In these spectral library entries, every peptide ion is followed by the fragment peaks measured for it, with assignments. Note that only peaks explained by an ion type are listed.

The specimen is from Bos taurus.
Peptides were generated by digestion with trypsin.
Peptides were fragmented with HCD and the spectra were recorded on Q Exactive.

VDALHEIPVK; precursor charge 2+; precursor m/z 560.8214
147.113 75 y1
169.133 11 int. PV-CO
187.107 19 a2
197.128 12 int. PV
215.102 58 b2
246.181 12 y2
267.109 13 int. HE
286.139 88 b3
325.223 5 y3-H2O
343.234 91 y3
361.713 60 y6²⁺
371.230 9 a4
380.192 26 int. LHE
399.227 5 b4
418.256 27 y7²⁺
451.233 9 int. ALHE
453.774 50 y8²⁺
456.318 33 y4
508.287 13 a5
511.288 47 y9²⁺
536.279 23 b5
551.815 10 parent-H2O²⁺
585.360 31 y5
637.330 7 a6
665.324 65 b6
722.419 88 y6
750.417 10 a7
778.410 100 b7
875.460 13 b8
906.540 21 y8
974.532 20 b9
1021.568 24 y9
How sure: confident